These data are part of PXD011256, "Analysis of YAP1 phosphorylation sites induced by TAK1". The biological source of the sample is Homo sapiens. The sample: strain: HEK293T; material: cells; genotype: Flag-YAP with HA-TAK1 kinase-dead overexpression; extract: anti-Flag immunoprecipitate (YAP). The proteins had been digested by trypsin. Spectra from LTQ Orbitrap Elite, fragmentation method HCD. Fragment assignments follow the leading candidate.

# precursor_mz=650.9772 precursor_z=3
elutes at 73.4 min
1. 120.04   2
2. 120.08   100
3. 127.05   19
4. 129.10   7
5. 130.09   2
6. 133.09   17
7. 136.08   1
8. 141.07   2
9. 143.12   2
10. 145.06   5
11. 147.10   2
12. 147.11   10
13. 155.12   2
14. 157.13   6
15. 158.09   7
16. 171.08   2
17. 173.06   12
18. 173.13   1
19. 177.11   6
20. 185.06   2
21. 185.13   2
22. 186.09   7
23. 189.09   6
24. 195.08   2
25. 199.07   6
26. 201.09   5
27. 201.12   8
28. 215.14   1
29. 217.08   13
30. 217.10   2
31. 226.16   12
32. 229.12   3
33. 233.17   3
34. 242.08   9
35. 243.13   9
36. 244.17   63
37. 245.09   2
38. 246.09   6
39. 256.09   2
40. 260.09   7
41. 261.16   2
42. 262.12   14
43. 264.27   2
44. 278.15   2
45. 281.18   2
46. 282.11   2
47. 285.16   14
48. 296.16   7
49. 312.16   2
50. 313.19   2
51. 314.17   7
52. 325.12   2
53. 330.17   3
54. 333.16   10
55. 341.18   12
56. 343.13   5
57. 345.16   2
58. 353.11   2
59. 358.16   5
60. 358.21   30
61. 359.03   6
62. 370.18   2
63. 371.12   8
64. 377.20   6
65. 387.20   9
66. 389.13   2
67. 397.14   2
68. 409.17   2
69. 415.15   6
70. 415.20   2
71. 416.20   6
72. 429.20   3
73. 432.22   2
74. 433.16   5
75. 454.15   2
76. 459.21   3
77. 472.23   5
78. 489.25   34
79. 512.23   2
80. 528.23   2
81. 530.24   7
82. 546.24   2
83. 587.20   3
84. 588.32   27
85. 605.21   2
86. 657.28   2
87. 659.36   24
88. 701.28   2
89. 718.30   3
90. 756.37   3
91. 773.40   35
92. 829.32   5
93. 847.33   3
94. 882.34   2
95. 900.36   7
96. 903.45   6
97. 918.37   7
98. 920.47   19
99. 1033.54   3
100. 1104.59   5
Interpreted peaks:
imm(F)	120.08
y_1-H2O	129.10
y_1-NH3	130.09
a_2	145.06
y_1	147.11
internal AL-CO	157.13
internal NA-CO	158.09
b_2	173.06
internal AL	185.13
internal NA	186.09
internal SE-CO	189.09
internal SE-H2O	199.07
internal EA	201.09
internal DL-CO	201.12
internal LE-CO	215.14
internal SE	217.08
y_2-H2O	226.16
internal DL	229.12
internal LF-CO	233.17
b_3-H2O	242.08
internal LE	243.13
y_2	244.17
internal MN	246.09
b_3	260.09
internal LF	261.16
internal FN	262.12
internal NAV	285.16
internal LEA-H2O	296.16
internal TDL-H2O	312.16
internal LEA	314.17
internal TDL	330.17
internal FNA	333.16
y_3-NH3	341.18
internal VMN	345.16
internal DLE	358.16
y_3	358.21
b_4-H2O	371.12
y_7²⁺	387.20
b_4	389.13
internal NAVM	416.20
internal DLEA	429.20
internal FNAV	432.22
internal DSET	433.16
internal ETDL	459.21
y_4-NH3	472.23
y_4	489.25
b_6-H2O	587.20
y_5	588.32
b_6	605.21
y_6	659.36
b_7	718.30
y_7-NH3	756.37
y_7	773.40
b_8-H2O	829.32
b_8	847.33
b_9-H2O	900.36
y_8-NH3	903.45
b_9	918.37
y_8	920.47
y_9	1033.54
y_10	1104.59
Putative peptide: GDSETDLEALFNAVMNPK
Assignment confidence: high, 99%
Calculated monoisotopic mass: 1949.9041 Da
Precursor mass error: +2.9 ppm
Intensity explained: 83%
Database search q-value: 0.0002
Protein: Transcriptional coactivator YAP1 (YAP1, P46937)
Position in protein: 59-76
Organism: Homo sapiens
Measured neutral mass: 1949.910 Da
Residues whose order the peaks leave open: G1-D2, T5-D6